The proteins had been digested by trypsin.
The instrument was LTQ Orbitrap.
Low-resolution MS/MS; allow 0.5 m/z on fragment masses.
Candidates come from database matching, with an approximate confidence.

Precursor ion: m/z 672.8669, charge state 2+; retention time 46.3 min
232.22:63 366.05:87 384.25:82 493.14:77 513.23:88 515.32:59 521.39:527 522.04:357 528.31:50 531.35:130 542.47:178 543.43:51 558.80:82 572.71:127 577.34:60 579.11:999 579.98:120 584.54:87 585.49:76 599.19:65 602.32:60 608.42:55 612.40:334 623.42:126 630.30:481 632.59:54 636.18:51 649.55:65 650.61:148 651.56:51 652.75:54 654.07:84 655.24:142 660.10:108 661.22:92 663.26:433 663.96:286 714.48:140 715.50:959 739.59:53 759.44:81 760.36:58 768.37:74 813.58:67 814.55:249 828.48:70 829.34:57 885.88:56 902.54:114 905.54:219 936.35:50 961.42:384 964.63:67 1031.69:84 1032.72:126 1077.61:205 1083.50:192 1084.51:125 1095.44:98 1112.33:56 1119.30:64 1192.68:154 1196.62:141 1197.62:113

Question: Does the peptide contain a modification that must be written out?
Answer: Yes. Modification list: a heavy SILAC label on K14.

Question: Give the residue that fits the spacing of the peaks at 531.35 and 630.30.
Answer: Taking the difference yields 98.95, in agreement with valine (V), residue mass 99.07.

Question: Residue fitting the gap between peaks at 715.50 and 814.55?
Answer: Taking the difference yields 99.05, in agreement with valine (V), residue mass 99.07.

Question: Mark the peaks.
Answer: 521.39 = y5, 715.50 = y7, 814.55 = y8, 961.42 = y9, 1032.72 = y10, 384.25 = b5, 531.35 = b6, 630.30 = b7, 1192.68 = b13, 232.22 = y2-H2O, 513.23 = b6-H2O, 612.40 = b7-H2O, 1077.61 = b12-H2O, 602.32 = a7, 663.96 = precursor-H2O²⁺

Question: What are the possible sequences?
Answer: GPSAAFVPPAAEPK[Label:13C(6)], very strong, 99%

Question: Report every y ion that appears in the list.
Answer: y5, y7, y8, y9 and y10.

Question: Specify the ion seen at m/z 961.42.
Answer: m/z 961.42 = y9; the last 9 residues (FVPPAAEPK), charge 1+.

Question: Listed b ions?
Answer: b5, b6, b7 and b13.

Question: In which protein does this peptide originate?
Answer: Proto-oncogene tyrosine-protein kinase Src (Src, P05480), residues 48 to 61.